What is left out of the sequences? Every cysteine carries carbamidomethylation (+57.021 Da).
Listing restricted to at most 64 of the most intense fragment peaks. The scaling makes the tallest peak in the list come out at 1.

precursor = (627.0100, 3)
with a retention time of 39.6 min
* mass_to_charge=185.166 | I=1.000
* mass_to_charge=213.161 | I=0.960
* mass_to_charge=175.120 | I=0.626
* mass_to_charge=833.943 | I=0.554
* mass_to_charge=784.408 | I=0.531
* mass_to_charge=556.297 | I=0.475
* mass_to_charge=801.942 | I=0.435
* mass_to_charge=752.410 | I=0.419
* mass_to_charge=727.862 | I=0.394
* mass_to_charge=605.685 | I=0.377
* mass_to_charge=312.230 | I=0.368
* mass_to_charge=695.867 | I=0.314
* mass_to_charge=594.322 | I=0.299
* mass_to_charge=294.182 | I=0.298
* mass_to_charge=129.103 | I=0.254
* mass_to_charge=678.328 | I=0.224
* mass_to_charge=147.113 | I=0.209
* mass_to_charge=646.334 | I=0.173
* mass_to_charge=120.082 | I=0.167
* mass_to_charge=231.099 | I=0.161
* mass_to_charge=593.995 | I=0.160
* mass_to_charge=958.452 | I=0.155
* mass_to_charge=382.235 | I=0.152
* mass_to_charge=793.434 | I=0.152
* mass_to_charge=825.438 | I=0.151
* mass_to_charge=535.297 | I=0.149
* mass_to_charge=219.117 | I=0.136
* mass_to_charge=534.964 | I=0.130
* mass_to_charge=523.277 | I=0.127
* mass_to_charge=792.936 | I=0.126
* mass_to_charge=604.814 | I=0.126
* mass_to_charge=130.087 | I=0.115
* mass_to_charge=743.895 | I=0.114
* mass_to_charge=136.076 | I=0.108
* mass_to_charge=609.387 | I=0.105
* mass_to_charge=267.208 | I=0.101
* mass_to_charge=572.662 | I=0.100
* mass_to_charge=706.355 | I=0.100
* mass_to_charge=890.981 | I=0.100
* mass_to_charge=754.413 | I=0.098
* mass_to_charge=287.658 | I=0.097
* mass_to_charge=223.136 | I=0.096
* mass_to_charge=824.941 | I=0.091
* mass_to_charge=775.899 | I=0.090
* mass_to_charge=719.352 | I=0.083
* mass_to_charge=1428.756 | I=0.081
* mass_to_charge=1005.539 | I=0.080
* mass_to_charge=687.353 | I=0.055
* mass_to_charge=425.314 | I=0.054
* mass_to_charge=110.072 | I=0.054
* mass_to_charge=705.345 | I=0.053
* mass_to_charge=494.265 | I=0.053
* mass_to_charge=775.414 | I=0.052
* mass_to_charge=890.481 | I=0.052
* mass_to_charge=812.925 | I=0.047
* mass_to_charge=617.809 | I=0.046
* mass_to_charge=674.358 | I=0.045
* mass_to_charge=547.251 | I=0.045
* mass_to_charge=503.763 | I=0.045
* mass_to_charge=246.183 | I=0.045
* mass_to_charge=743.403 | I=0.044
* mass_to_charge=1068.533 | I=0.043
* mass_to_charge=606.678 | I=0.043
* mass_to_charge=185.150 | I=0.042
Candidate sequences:
1) VLVIVM[+15.9949]TTRFEEGGRR (prob. 0.90)
Monoisotopic mass: 1878.0146 Da; Mass error: -3.4 ppm; Source protein: Tyrosine-protein phosphatase non-receptor type 9 (PTPN9, P43378)
Identified fragments:
| m/z | ion |
|---|---|
| 120.082 | Imm-F |
| 175.120 | y(1) |
| 185.166 | a(2) |
| 213.161 | b(2) |
| 223.136 | y(4)++ |
| 287.658 | y(5)++ |
| 312.230 | b(3) |
| 425.314 | b(4) |
| 503.763 | y(8)++ |
| 523.277 | y(13)+++ |
| 556.297 | y(5)-H2O |
| 593.995 | y(15)+++ |
| 604.814 | y(10)++ |
| 605.685 | prec-CH4SO+++ |
| 646.334 | y(11)-CH4SO++ |
| 678.328 | y(11)++ |
| 695.867 | y(12)-CH4SO++ |
| 719.352 | y(12)-NH3++ |
| 727.862 | y(12)++ |
| 752.410 | y(13)-CH4SO++ |
| 775.899 | y(13)-NH3++ |
| 784.408 | y(13)++ |
| 801.942 | y(14)-CH4SO++ |
| 824.941 | y(14)-H2O++ |
| 825.438 | y(14)-H2O++ M+1 |
| 833.943 | y(14)++ |
| 890.481 | y(15)++ |
| 890.981 | y(15)++ M+1 |

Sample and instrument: The sample originates from Homo sapiens. Proteins were digested with trypsin. Fragmentation mode: HCD.